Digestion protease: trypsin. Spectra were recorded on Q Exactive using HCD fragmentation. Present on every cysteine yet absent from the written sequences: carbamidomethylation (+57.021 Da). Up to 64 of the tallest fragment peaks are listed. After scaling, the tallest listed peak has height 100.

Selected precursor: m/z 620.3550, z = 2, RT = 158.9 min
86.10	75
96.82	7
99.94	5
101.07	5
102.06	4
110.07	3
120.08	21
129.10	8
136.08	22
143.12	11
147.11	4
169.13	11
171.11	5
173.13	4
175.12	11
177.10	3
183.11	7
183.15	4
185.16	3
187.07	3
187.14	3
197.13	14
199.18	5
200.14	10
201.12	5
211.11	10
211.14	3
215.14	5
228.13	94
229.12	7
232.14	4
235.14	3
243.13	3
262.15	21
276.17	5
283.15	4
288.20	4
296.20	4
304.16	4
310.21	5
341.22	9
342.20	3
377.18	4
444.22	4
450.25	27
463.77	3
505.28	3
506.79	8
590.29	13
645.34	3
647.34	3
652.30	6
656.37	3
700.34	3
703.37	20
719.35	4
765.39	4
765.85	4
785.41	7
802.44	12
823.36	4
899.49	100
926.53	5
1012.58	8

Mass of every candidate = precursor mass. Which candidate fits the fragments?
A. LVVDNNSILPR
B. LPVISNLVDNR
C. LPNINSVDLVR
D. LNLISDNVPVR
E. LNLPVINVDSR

It is E, LNLPVINVDSR. Ion types: b and y; matched: 1 for A, 3 for B, 3 for C, 8 for D and 12 for E.

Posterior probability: 99%
Annotation: immonium L/I (86.10), int(PV-CO) (169.13), y1 (175.12), int(LP-CO) (183.15), int(PV) (197.13), a2 (200.14), b2-NH3 (211.11), int(LP) (211.14), b2 (228.13), y2 (262.15), int(LPV) (310.21), b3 (341.22), y3 (377.18), y8++ (450.25), y9++ (506.79), y5 (590.29), y6 (703.37), y7-NH3 (785.41), y7 (802.44), y8 (899.49), y9 (1012.58)